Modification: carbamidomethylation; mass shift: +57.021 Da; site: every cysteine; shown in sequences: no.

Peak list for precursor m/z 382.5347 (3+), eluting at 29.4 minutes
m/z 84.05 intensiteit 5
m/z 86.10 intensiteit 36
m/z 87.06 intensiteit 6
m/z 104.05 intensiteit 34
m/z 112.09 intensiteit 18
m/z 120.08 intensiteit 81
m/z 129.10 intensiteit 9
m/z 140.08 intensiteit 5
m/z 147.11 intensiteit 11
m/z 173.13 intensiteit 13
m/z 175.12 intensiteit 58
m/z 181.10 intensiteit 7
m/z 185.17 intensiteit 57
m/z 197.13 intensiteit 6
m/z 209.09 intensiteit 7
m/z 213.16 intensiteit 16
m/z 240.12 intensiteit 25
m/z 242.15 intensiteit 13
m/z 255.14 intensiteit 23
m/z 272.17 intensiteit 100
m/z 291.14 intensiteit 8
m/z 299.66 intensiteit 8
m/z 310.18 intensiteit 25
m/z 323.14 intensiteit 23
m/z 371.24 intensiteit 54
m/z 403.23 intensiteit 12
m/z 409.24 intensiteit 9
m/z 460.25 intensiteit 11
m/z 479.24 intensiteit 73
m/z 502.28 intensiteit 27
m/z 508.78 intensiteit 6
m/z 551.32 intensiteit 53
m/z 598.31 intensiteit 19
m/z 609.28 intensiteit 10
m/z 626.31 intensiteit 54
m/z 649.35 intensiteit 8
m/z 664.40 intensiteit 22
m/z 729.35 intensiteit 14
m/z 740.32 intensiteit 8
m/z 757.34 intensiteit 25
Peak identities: 175.12 [y1 +R]; 272.17 [y2 +P]; 371.24 [y3 +V]; 502.28 [y4 +M]; 649.35 [y5 +F]; 403.23 [y6²⁺ +R]; 460.25 [y7²⁺ +N]; 508.78 [y8²⁺ +P]; 255.14 [y2-NH3]; 209.09 [b2-H2O]; 323.14 [b3-H2O]; 479.24 [b4-H2O]; 240.12 [b4-H2O²⁺]; 626.31 [b5-H2O]; 757.34 [b6-H2O]; 197.13 [int(VP)]; 84.05 [immonium E-H2O]; 87.06 [immonium N]; 104.05 [immonium M]; 112.09 [immonium R-NH3]; 120.08 [immonium F]
Peptide candidates:
1. EPNRFMVPR | 0.99
PTMs: none
Chemical formula: C50H80N16O13S
Precursor mass error: +1.0 ppm
Intensity explained: 66%
Order not shown by the fragments: none

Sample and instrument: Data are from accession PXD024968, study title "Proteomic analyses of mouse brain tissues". Source species: Mus musculus. The protein sample was treated with trypsin for digestion. The peptide ions were fragmented by HCD; the mass spectrometer was Q Exactive HF.